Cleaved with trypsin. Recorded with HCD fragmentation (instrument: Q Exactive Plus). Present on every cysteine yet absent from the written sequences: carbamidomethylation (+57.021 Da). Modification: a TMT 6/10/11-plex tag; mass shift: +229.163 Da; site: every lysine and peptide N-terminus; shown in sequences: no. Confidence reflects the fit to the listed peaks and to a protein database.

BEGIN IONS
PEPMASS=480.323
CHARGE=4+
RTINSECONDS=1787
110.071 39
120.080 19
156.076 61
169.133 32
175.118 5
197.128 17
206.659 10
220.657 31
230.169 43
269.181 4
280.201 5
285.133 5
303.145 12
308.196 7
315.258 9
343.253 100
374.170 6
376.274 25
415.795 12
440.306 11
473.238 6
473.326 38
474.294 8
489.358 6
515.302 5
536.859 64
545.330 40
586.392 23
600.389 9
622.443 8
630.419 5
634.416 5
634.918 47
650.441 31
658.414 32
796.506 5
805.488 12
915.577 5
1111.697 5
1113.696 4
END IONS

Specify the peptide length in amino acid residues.
Residues: 11.

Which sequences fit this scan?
{"LPPLPVIEKPK": 0.99}

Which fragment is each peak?
169.133 [internal-PV-CO]; 197.128 [internal-PV]; 230.169 [intact tag]; 308.196 [internal-PPL]; 315.258 [a1]; 343.253 [b1]; 376.274 [y1]; 415.795 [y3 2+]; 440.306 [b2]; 473.326 [y2]; 536.859 [y5 2+]; 586.392 [y6 2+]; 600.389 [internal-IEK]; 622.443 [a4]; 634.918 [y7 2+]; 650.441 [b4]; 796.506 [internal-PVIEK]

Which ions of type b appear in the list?
b1, b2 and b4.

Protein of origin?
Double-stranded RNA-binding protein Staufen homolog 2 (STAU2, A0A8V0XED3), residues 301 to 311 (other genes whose proteins hold it: 1).

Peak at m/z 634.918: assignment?
m/z 634.918, ion y7 2+, the last 7 residues (PVIEKPK), charge 2+.

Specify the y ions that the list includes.
y1, y2, y3, y5, y6 and y7.